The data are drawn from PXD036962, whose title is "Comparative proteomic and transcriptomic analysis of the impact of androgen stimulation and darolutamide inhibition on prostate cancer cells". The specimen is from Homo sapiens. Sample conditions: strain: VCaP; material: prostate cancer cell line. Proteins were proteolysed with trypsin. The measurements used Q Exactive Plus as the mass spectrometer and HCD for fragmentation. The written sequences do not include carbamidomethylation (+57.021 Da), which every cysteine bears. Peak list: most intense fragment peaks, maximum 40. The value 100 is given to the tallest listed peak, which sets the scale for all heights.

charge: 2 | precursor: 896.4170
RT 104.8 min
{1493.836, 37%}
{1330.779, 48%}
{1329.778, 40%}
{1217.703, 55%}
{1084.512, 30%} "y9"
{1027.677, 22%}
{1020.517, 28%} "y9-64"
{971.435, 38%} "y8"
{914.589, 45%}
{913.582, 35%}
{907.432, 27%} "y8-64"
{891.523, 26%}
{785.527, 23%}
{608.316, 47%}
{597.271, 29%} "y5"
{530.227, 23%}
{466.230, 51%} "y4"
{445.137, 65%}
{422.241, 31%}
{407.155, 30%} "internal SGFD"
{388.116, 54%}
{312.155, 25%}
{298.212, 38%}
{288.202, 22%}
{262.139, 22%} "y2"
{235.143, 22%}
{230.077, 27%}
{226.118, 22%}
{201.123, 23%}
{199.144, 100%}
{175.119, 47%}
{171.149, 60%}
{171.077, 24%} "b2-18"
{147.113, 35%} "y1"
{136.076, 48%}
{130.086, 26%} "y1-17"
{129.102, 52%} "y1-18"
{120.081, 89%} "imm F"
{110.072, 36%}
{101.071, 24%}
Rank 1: STSGFDIINM[Oxidation]LMGFDK - 0.90
Mods: oxidation on M10
Formula: C78H122N18O26S2
Matched intensity: 31%
Cleavages seen: 6 of 15
Protein: Armadillo-like helical domain-containing protein 3 (ARMH3, Q5T2E6)
Location: 117-132
Organism: Homo sapiens